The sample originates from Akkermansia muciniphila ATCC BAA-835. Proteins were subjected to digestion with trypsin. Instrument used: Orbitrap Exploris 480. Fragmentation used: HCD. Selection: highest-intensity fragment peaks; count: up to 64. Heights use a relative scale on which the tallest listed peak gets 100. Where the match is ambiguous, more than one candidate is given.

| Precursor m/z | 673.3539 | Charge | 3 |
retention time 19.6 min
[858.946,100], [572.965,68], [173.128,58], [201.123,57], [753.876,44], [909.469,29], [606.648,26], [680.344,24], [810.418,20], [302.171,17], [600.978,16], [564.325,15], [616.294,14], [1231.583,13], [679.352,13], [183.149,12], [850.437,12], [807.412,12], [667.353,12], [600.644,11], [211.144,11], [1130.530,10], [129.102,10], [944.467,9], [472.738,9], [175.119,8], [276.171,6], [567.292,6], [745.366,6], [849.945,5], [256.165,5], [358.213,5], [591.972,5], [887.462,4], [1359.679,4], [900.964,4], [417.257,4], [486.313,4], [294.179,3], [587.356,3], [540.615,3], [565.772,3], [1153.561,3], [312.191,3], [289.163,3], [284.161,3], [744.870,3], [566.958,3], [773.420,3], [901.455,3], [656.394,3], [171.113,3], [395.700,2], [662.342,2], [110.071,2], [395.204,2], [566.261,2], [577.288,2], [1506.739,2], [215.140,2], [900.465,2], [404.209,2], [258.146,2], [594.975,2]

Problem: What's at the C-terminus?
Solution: Arginine, R.

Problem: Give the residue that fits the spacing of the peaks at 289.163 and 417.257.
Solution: The residue mass of lysine (K) is 128.095, which matches the gap of 128.094.

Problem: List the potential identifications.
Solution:
1) SLTPLFKTGEHQDFKNR 0.99

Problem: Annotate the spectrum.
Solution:
mz,ion
175.119,y1
289.163,y2
417.257,y3
564.325,y4
679.352,y5
807.412,y6
404.209,y6++
944.467,y7
472.738,y7++
1130.530,y9
565.772,y9++
1231.583,y10
616.294,y10++
1359.679,y11
680.344,y11++
1506.739,y12
753.876,y12++
810.418,y13++
858.946,y14++
572.965,y14+++
909.469,y15++
606.648,y15+++
201.123,b2
302.171,b3
395.204,y6-H2O++
744.870,y12-H2O++
745.366,y12-NH3++
849.945,y14-H2O++
850.437,y14-NH3++
900.465,y15-H2O++
284.161,b3-H2O
173.128,a2
667.353,parent-H2O+++
183.149,int. PL-CO
211.144,int. PL
215.140,int. LT
276.171,int. FK
294.179,int. LTP-H2O
312.191,int. LTP
358.213,int. PLF
587.356,int. PLFKT
110.071,H immonium
900.964,y15-H2O++ M+1